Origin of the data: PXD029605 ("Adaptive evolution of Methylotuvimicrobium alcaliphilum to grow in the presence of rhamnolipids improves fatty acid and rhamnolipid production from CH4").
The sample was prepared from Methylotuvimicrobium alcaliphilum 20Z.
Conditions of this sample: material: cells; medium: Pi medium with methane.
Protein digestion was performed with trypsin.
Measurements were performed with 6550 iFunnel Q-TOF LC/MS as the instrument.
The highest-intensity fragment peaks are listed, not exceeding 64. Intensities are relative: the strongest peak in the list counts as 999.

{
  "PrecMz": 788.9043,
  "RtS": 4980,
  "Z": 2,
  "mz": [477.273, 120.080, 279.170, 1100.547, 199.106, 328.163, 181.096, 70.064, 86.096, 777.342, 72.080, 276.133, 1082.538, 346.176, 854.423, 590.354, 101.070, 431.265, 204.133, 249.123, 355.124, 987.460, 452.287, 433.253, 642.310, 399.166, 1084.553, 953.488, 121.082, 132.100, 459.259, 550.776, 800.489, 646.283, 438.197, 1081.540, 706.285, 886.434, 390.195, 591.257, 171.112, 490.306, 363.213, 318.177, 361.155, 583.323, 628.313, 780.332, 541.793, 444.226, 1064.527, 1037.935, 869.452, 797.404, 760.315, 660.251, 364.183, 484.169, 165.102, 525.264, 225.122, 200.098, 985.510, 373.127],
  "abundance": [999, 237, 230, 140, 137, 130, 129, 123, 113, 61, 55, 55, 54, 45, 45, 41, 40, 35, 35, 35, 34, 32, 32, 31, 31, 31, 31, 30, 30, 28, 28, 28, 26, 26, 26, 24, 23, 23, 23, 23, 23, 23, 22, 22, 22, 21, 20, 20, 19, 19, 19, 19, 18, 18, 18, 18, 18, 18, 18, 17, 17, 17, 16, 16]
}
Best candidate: QMTMVDAPLIPTFI
Certainty: fairly confident
PTMs: none | Monoisotopic mass: 1575.8041 Da | Share of listed intensity explained: 75% | Backbone bonds with an ion: 8 of 13 | Protein: Particulate methane monooxygenase, B subunit (pmoB, G4SZ64) | Residues: 401-414 | Taxon: Methylotuvimicrobium alcaliphilum | Measured neutral mass: 1575.794 Da | Order not shown by the fragments: Q1-T3, M4-V5, P8-L9, P11-T12
Matched peaks: y1 +I at 132.100, y2 +F at 279.170, y4 +PT at 477.273, y5 +I at 590.354, y7 +PL at 800.489, b3 +QMT at 361.155, b5 +MV at 591.257, b6 +D at 706.285, b7 +A at 777.342, b9 +PL at 987.460, b10 +I at 1100.547, y4-H2O at 459.259, b7-NH3 at 760.315, b10-H2O at 1082.538, a1 at 101.070, PT-CO internal at 171.112, PT-H2O internal at 181.096, PT internal at 199.106, TF internal at 249.123, PTF-H2O internal at 328.163, PTF internal at 346.176, P immonium at 70.064, V immonium at 72.080, L/I immonium at 86.096, F immonium at 120.080, F immonium 13C at 121.082